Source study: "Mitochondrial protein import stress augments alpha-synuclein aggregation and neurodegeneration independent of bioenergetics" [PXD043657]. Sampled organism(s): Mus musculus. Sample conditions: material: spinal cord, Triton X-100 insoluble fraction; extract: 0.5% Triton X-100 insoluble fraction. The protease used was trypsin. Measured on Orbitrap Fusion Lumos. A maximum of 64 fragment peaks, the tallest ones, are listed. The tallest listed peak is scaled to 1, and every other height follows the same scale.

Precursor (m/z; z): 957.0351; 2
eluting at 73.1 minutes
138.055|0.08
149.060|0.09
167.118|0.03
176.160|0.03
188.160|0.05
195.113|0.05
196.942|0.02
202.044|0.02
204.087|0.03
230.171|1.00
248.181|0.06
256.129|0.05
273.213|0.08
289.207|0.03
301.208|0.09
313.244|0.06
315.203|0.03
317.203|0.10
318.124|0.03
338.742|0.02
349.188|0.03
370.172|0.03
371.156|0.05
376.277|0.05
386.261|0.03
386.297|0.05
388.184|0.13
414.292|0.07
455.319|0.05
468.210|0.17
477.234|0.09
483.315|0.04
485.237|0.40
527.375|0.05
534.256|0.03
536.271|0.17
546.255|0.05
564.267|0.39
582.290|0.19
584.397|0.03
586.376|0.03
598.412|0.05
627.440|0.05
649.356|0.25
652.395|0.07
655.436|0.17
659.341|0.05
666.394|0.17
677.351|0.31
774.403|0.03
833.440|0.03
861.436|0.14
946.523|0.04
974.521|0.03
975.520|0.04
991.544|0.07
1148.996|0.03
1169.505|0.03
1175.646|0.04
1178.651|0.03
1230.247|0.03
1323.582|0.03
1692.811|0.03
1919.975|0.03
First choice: (+229.16)-SC(+57.02)SIPSIK(+229.16)PPPGTN, probability 99%
PTMs: a TMT 6/10/11-plex tag on the N-terminus, carbamidomethylation on C2 and a TMT 6/10/11-plex tag on K8 | Formula: C78[13C]8H143N19[15N]2O25S | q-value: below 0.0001 | From protein: Keratin-like protein KRT222 (Krt222, Q8CCX5) | Location: 281-294 | Measured neutral mass: 1912.056 Da
Fragment ions: 388.184: y4, 485.237: y5, 582.290: y6, 317.203: b1, 477.234: b2, 564.267: b3, 677.351: b4, 774.403: b5, 861.436: b6, 974.521: b7, 666.394: b8²⁺, 370.172: y4-H2O, 371.156: y4-NH3, 468.210: y5-NH3, 546.255: b3-H2O, 659.341: b4-H2O, 289.207: a1, 536.271: a3, 649.356: a4, 833.440: a6, 946.523: a7, 167.118: internal PP-CO, 195.113: internal PP, 256.129: internal PGT, 349.188: internal PPPG, 455.319: internal K(+229.16)P, 655.436: internal PSIK(+229.16), 230.171: tag ion, 975.520: b7 13C